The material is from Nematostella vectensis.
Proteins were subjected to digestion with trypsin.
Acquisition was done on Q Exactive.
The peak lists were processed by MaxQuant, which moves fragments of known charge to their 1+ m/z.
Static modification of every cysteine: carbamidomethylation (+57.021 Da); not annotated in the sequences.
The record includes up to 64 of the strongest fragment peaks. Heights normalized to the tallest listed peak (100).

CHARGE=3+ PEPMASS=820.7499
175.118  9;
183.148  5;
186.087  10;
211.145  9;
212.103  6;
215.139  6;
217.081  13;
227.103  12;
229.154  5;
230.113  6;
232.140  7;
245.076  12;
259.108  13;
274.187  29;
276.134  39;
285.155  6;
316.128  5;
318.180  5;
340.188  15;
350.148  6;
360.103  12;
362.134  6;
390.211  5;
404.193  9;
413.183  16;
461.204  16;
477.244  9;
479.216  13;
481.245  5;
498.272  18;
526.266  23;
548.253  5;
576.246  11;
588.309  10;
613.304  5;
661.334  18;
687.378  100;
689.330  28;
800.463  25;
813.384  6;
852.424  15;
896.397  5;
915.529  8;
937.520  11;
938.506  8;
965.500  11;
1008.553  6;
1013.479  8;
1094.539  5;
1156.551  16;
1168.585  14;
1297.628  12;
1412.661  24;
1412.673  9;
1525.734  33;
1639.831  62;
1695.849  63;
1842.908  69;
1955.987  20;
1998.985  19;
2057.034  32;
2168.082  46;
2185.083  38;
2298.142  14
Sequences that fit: {"FQQTLFGILDECAHLPLSSQR": "confident"}
Modified residues: only the fixed ones
Formula: C109H170N30O33S
Precursor mass error: +0.5 ppm
Cleavages seen: 16 of 20
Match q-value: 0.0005
Protein match: Rho guanine nucleotide exchange factor 7 (NEMVEDRAFT_v1g245940, A7SKW6)
Species: Nematostella vectensis
Order not shown by the fragments: F1-Q2, G7-I8, P16-L17, S19-Q20
Fragment ions:
175.118 y1
390.211 y3
477.244 y4
687.378 y6
800.463 y7
937.520 y8
1008.553 y9
1168.585 y10
1297.628 y11
1412.661 y12
1525.734 y13
1695.849 y15
1842.908 y16
1955.987 y17
2057.034 y18
2185.083 y19
276.134 b2
404.193 b3
2168.082 y19-17
259.108 b2-17
183.148 internal-LP-28
211.145 internal-LP
212.103 internal-QT-18
215.139 internal-TL
217.081 internal-DE-28
230.113 internal-QT
245.076 internal-DE
318.180 internal-LFG